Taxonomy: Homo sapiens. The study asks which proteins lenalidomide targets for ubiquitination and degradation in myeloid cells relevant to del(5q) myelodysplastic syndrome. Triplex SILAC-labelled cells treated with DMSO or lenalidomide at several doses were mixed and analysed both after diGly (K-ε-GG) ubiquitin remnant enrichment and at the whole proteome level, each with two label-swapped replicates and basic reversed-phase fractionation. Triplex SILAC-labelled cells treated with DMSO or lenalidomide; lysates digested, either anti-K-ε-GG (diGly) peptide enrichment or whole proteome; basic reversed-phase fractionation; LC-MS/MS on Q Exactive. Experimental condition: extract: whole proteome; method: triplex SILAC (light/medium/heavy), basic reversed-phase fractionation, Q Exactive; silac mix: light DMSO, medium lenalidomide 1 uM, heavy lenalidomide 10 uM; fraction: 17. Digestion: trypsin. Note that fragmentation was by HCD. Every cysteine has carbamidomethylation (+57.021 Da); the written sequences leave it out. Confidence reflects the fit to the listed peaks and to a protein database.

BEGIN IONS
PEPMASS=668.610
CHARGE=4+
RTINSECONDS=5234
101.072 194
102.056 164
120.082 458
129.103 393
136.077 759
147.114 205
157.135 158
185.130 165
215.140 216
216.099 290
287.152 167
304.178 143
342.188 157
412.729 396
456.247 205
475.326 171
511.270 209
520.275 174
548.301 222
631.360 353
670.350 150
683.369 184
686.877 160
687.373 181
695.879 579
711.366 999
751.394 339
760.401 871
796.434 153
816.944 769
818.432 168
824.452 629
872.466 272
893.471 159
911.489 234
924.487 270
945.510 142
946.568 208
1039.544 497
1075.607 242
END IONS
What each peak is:
711.37	b5
760.40	y13^2
816.94	y14^2
136.08	Y immonium
824.45	b6
695.88	y12^2
1039.54	b8
120.08	F immonium
412.73	b6^2
129.10	y1-18
631.36	y11^2
751.39	y13-18^2
216.10	SQ internal
872.47	y15-17^2
924.49	y16^2
1075.61	y9
911.49	b7
548.30	b4
511.27	b8-18^2
946.57	y8
456.25	b7^2
147.11	y1
101.07	Q immonium
683.37	a5
687.37	y12-17^2
520.28	b8^2
475.33	y4
287.15	b2-17
102.06	E immonium
686.88	y12-18^2
893.47	b7-18
304.18	b2
Sequences that fit:
1. FRPFYLSQLEESVEEDVKSLKK	confident
PTMs: none
Formula: C122H191N29O38
Share of listed intensity explained: 89%
Bonds covered: 13 of 21
Species: Homo sapiens
Neutral mass: 2670.411 Da
Residues whose order the peaks leave open: F1-R2, P3-F4, S12-V13, E15-K18, S19-K21